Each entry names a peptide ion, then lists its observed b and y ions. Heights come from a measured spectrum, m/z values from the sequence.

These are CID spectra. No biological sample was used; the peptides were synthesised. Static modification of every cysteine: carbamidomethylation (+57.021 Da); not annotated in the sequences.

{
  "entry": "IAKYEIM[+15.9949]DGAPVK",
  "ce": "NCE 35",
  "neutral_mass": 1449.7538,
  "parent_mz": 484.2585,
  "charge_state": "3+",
  "mz_array": [147.113,157.115,185.128,293.663,313.223,343.234,359.710,367.181,414.271,423.723,433.228,471.293,476.287,490.742,519.252,554.771,569.776,586.320,603.297,605.329,633.824,652.831,669.342,718.413,733.355,1138.545],
  "intensity_array": [0.01,0.05,0.10,0.02,0.03,0.08,0.09,0.33,0.03,0.14,0.16,0.13,0.02,0.01,0.02,0.02,0.05,0.41,0.02,0.10,0.88,0.02,1.00,0.15,0.15,0.02],
  "label": ["y1","b3(2+)","b2","y6(2+)","b3","y3","b6(2+)","y7(2+)","y4","y8(2+)","b7(2+)","y5","b4","b8(2+)","b9(2+)","b10(2+)","y10(2+)","y6","b11(2+)","b5","y11(2+)","b12(2+)","y12(2+)","b6","y7","y10"]
}

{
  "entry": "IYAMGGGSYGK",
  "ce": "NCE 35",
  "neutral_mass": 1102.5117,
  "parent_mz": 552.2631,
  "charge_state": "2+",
  "mz_array": [204.134,277.155,348.192,367.198,414.189,454.230,479.232,495.721,511.251,536.254,568.273,593.275,625.294,756.334,827.372,900.392,957.413,990.435],
  "intensity_array": [0.01,0.28,0.23,0.02,0.01,0.01,0.07,0.04,0.03,0.04,0.09,0.01,0.37,0.31,1.00,0.02,0.01,0.07],
  "label": ["y2","b2","b3","y3","y9(2+)","y4","b4","y10(2+)","y5","b5","y6","b6","y7","y8","y9","b9","b10","y10"]
}

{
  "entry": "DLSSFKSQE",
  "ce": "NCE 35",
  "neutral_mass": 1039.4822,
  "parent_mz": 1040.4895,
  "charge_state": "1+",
  "mz_array": [363.151,403.182,491.246,550.251,638.314,678.346,725.346,765.378,812.378,893.436,925.463],
  "intensity_array": [0.02,0.01,0.32,0.20,0.23,0.16,0.30,0.75,0.41,1.00,0.87],
  "label": ["y3","b4","y4","b5","y5","b6","y6","b7","y7","b8","y8"]
}

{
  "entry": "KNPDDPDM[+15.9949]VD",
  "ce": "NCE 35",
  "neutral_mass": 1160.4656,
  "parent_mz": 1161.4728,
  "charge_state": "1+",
  "mz_array": [455.225,570.252,592.228,707.255,782.332,919.335,929.367,1028.435,1033.378],
  "intensity_array": [0.03,1.00,0.37,0.11,0.44,0.80,0.11,0.62,0.19],
  "label": ["b4","b5","y5","y6","b7","y8","b8","b9","y9"]
}

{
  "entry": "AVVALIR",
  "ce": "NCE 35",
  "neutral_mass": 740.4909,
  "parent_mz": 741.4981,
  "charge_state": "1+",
  "mz_array": [270.181,288.203,341.218,401.287,454.302,472.324,567.386,571.393,670.461],
  "intensity_array": [0.34,0.07,0.75,0.08,1.00,0.11,0.22,0.07,0.02],
  "label": ["b3","y2","b4","y3","b5","y4","b6","y5","y6"]
}

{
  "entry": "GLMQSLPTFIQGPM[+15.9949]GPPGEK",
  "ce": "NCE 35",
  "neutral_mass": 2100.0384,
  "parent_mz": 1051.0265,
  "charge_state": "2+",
  "mz_array": [333.177,430.230,517.244,527.282,584.304,630.328,731.339,736.366,792.908,828.428,885.413,900.453,965.974,975.497,1013.472,1088.581,1126.556,1216.639,1273.661,1370.714,1374.672,1471.725,1517.749,1574.771,1584.809,1671.841,1954.940],
  "intensity_array": [0.02,0.01,0.01,0.03,0.04,0.10,0.02,0.05,0.03,0.07,0.26,0.04,0.07,0.05,0.20,0.05,0.14,0.09,0.09,0.02,0.03,1.00,0.03,0.02,0.05,0.04,0.01],
  "label": ["y3","y4","b5","y5","y6","b6","y7","y14(2+)","y15(2+)","b8","y9","y17(2+)","y18(2+)","b9","y10","b10","y11","b11","b12","b13","y13","y14","b14","b15","y15","y16","b19"]
}

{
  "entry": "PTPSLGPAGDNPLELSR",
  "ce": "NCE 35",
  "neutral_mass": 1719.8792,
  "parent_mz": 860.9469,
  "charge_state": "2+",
  "mz_array": [375.235,496.277,504.278,553.298,584.801,613.312,669.854,714.414,721.388,761.897,812.420,828.457,893.436,943.484,1000.506,1168.596,1225.617,1338.701,1346.659,1522.786],
  "intensity_array": [0.02,0.01,0.02,0.02,0.02,0.02,0.03,0.04,0.01,1.00,0.05,0.09,0.03,0.02,0.05,0.17,0.20,0.03,0.02,0.01],
  "label": ["y3","b5","y4","b6","y11(2+)","y12(2+)","y13(2+)","y6","b8","y15(2+)","y16(2+)","y7","b10","y8","y9","y11","y12","y13","b14","y15"]
}

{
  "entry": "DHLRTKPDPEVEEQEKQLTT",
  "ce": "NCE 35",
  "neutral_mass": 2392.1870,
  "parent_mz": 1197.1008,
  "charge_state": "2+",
  "mz_array": [590.351,623.326,751.421,821.894,848.474,963.501,966.477,976.495,1014.516,1030.506,1060.553,1071.058,1087.048,1105.537,1137.572,1139.587,1189.596,1288.664,1417.707,1430.701,1546.750,1642.781,1674.808,1803.851],
  "intensity_array": [0.03,0.01,0.04,0.03,0.26,1.00,0.05,0.04,0.01,0.06,0.04,0.05,0.13,0.02,0.09,0.39,0.01,0.02,0.04,0.65,0.04,0.03,0.01,0.03],
  "label": ["y5","b5","b6","y14(2+)","b7","b8","b16(2+)","y8","y17(2+)","b17(2+)","b9","y18(2+)","b18(2+)","y9","b19(2+)","y19(2+)","b10","b11","b12","y12","b13","y14","b14","b15"]
}

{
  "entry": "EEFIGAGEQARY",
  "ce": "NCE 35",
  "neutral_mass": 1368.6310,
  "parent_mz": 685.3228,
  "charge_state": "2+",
  "mz_array": [259.092,338.182,406.161,409.219,482.746,519.245,537.278,556.280,576.266,594.786,620.801,647.304,666.321,704.325,723.342,794.379,833.368,851.401,961.426,964.485,1032.463,1111.553],
  "intensity_array": [0.05,0.12,0.16,0.12,0.10,0.11,0.17,0.17,0.04,0.33,0.01,0.13,0.08,0.02,0.63,0.19,0.06,1.00,0.04,0.16,0.05,0.08],
  "label": ["b2","y2","b3","y3","y9(2+)","b4","y4","y10(2+)","b5","b11(2+)","y11(2+)","b6","y5","b7","y6","y7","b8","y8","b9","y9","b10","y10"]
}

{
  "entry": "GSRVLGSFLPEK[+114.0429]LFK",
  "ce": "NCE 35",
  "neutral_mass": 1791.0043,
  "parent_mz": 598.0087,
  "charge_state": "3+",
  "mz_array": [294.181,400.230,402.722,407.265,438.253,459.264,494.795,507.790,513.314,568.329,570.336,572.311,649.403,657.368,693.380,749.922,778.446,804.436,823.457,824.483,875.499,917.520,988.583],
  "intensity_array": [0.03,0.03,0.07,0.03,1.00,0.12,0.11,0.01,0.03,0.02,0.03,0.02,0.04,0.04,0.02,0.02,0.04,0.35,0.04,0.05,0.88,0.38,0.02],
  "label": ["y2","b4","b8(2+)","y3","y6(2+)","b9(2+)","y7(2+)","b10(2+)","b5","y8(2+)","b6","b11(2+)","y4","b7","b12(2+)","b13(2+)","y5","b8","b14(2+)","y13(2+)","y6","b9","y7"]
}

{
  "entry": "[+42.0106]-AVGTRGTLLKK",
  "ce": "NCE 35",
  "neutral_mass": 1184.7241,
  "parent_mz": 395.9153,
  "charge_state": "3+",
  "mz_array": [213.123,388.292,458.801,487.311,501.376,527.294,536.846],
  "intensity_array": [0.06,0.01,0.06,1.00,0.01,0.02,0.46],
  "label": ["b2","y3","y8(2+)","y9(2+)","y4","b5","y10(2+)"]
}

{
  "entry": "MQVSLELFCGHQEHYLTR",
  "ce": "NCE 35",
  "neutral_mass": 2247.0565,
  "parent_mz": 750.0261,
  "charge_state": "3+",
  "mz_array": [260.106,359.175,559.291,570.781,650.796,651.802,688.333,689.373,724.330,780.872,801.417,845.394,901.936,945.452,946.474,986.956,994.986,1059.015],
  "intensity_array": [0.07,0.05,0.01,0.01,0.03,0.01,0.02,0.01,0.06,0.09,0.02,0.17,0.11,0.62,0.13,0.02,1.00,0.07],
  "label": ["b2","b3","b5","y9(2+)","y10(2+)","b11(2+)","b6","y5","y11(2+)","y12(2+)","b7","y13(2+)","y14(2+)","y15(2+)","y7","b16(2+)","y16(2+)","y17(2+)"]
}

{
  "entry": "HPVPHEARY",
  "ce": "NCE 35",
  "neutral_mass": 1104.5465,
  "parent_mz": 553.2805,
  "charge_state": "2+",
  "mz_array": [235.119,334.187,338.182,384.693,386.690,409.219,436.225,462.744,484.751,538.262,675.321,697.342,772.374,871.442,968.495],
  "intensity_array": [0.49,0.15,0.06,0.02,0.49,0.41,0.03,0.23,1.00,0.04,0.02,0.19,0.95,0.50,0.21],
  "label": ["b2","b3","y2","b7(2+)","y6(2+)","y3","y7(2+)","b8(2+)","y8(2+)","y4","y5","b6","y6","y7","y8"]
}

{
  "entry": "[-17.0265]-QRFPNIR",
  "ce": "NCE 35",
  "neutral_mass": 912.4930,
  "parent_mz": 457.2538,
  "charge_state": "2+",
  "mz_array": [175.119,250.153,268.140,288.203,313.656,323.687,370.198,401.738,402.246,415.209,499.299,512.262,626.305,646.367,739.389],
  "intensity_array": [0.25,0.13,0.60,0.09,0.05,0.10,0.09,0.03,0.15,0.25,1.00,0.02,0.33,0.88,0.34],
  "label": ["y1","y4(2+)","b2","y2","b5(2+)","y5(2+)","b6(2+)","y6(2+)","y3","b3","y4","b4","b5","y5","b6"]
}